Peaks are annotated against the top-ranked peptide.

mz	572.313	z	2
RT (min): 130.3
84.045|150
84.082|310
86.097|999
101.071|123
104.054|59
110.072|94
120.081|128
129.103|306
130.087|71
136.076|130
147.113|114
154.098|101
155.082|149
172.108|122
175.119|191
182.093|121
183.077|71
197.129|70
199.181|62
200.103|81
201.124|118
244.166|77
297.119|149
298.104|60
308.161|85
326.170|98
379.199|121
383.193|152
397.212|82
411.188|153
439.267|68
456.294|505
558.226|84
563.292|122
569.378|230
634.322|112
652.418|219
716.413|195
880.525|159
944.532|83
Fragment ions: y1 = 175.119 | y4 = 456.294 | y5 = 569.378 | y6 = 716.413 | y8 = 944.532 | b2 = 200.103 | y4-17 = 439.267 | y6-64 = 652.418 | y8-64 = 880.525 | b2-18 = 182.093 | b2-17 = 183.077 | b3-18 = 297.119 | b3-17 = 298.104 | b4-17 = 411.188 | b5-17 = 558.226 | a1 = 101.071 | a2 = 172.108 | immonium Q-17 = 84.045 | immonium L/I = 86.097 | immonium M = 104.054
Possible sequences:
1) QADIM(+15.99)LPALR (confidence 99%)
Monoisotopic mass: 1142.6118 Da; Bond coverage: 5 of 9; Protein: Epiplakin (EPPK1, P58107); Protein's organism: Homo sapiens; Order taken from the database: Q1-A2, D3-I4, P7-L9

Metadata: The specimen is from Homo sapiens. Recorded for this sample: material: cell line; strain: CAOV3. Digested with trypsin. Fragmentation was done with HCD.